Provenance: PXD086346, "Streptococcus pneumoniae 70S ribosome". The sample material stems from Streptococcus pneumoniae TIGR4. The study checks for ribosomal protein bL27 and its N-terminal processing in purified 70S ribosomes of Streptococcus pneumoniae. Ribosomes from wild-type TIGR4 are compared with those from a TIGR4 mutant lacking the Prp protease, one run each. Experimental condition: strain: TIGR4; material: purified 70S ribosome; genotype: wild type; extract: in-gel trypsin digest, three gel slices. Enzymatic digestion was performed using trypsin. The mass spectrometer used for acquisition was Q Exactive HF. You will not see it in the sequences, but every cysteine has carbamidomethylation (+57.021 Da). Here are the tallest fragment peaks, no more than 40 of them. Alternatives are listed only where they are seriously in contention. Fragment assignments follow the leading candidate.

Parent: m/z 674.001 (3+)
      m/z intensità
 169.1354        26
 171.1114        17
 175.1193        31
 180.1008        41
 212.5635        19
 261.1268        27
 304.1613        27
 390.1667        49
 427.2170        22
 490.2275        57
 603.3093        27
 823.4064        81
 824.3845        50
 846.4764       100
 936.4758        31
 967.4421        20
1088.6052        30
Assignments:
175.1193	y(1)
304.1613	y(2)
490.2275	y(4)
603.3093	y(5)
823.4064	y(7)
936.4758	y(8)
967.4421	b(10)-H2O
171.1114	IG internal
427.2170	ETVP internal
Assignment: GDGETVPVTEVIGYLGEER (confidence 90%)
Elemental formula: C87H138N22O33; Monoisotopic mass: 2018.9797 Da; Intensity explained: 48%; Backbone bonds with an ion: 6 of 18; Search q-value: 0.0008; From protein: Dihydrolipoyl dehydrogenase (SP_1161, A0A0H2UQ86); Order not fixed by the main ion series: G1-V11, G13-Y14, G16-E17